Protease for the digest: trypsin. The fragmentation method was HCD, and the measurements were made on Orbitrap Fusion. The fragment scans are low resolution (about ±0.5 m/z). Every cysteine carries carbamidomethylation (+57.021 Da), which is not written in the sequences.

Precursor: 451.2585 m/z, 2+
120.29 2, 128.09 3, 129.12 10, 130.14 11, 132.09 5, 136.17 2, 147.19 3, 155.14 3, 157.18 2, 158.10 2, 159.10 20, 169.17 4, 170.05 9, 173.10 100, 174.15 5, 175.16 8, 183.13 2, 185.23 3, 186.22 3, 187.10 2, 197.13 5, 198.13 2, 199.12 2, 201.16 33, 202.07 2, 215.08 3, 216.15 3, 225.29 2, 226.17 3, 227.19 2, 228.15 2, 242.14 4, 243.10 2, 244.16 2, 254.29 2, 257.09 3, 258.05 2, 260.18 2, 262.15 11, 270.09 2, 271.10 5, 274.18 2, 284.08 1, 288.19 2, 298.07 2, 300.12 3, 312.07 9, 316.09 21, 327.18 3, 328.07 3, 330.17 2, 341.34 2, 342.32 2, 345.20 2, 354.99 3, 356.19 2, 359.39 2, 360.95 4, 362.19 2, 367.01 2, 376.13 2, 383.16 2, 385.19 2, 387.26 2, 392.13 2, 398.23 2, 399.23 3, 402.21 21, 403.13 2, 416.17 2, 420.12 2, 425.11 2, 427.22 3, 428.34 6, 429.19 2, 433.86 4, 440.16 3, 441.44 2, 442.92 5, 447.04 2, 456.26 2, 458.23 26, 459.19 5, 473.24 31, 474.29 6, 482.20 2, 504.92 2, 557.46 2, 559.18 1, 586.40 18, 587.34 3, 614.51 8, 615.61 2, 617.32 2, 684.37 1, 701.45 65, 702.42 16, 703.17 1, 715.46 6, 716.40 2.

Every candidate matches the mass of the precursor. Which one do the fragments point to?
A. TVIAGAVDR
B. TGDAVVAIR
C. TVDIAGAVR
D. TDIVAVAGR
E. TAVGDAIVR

Candidate C. The b and y ion matches total 4 for A, 9 for B, 11 for C, 6 for D and 6 for E.

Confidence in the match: confident, 99%
Matched peaks: 175.16: y1 | 274.18: y2 | 345.20: y3 | 402.21: y4 | 473.24: y5 | 586.40: y6 | 701.45: y7 | 201.16: b2 | 316.09: b3 | 158.10: y1-NH3 | 456.26: y5-NH3 | 173.10: a2 | 288.19: a3 | 403.13: y4 iso1 | 474.29: y5 iso1 | 587.34: y6 iso1 | 702.42: y7 iso1